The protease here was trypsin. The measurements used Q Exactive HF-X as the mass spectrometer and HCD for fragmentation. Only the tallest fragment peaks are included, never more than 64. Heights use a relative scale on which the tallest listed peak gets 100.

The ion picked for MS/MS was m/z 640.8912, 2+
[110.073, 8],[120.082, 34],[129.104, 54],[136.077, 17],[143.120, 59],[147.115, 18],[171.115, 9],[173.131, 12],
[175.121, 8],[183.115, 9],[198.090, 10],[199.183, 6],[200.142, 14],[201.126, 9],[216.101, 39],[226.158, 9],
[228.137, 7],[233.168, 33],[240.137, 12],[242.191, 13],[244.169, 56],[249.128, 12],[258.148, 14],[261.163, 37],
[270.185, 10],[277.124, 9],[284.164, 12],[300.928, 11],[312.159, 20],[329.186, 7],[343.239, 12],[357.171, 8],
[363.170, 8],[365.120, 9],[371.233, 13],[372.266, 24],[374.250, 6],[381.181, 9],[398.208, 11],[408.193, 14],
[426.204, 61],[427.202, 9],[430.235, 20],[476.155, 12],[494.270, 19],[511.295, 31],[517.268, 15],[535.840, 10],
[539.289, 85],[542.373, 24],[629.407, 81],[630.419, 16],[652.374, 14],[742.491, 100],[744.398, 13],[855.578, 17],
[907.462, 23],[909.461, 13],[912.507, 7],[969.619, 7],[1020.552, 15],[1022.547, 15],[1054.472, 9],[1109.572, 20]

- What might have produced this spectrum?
  [Gln->pyro-Glu]-QVTNIISGIKPK
Assignment confidence: secure

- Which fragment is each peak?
  742.491 [y7]; 539.289 [b5]; 629.407 [y6]; 426.204 [b4]; 143.120 [internal GI-CO]; 244.169 [y2]; 129.104 [y1-H2O]; 216.101 [internal TN]; 511.295 [a5]; 372.266 [y3]; 542.373 [y5]; 312.159 [b3]; 147.115 [y1]; 855.578 [y8]; 652.374 [b6]; 258.148 [internal ISG]; 408.193 [b4-H2O]; 200.142 [internal NI-CO]; 371.233 [internal IISG]; 242.191 [internal IK]; 240.137 [internal ISG-H2O]; 284.164 [a3]; 173.131 [internal VT-CO]; 398.208 [a4]; 198.090 [internal TN-H2O]; 535.840 [y10++]; 183.115 [a2]; 226.158 [y2-H2O]; 201.126 [internal VT]; 171.115 [internal GI]; 228.137 [internal NI]; 969.619 [y9]; 329.186 [internal TNI]
Probably mixed in: LFIYNISPADK, charge 2, m/z 640.86; its peaks: 261.163 [b2]; 374.250 [b3]; 430.235 [y4]; 517.268 [y5]; 744.398 [y7]; 907.462 [y8]; 1020.552 [y9]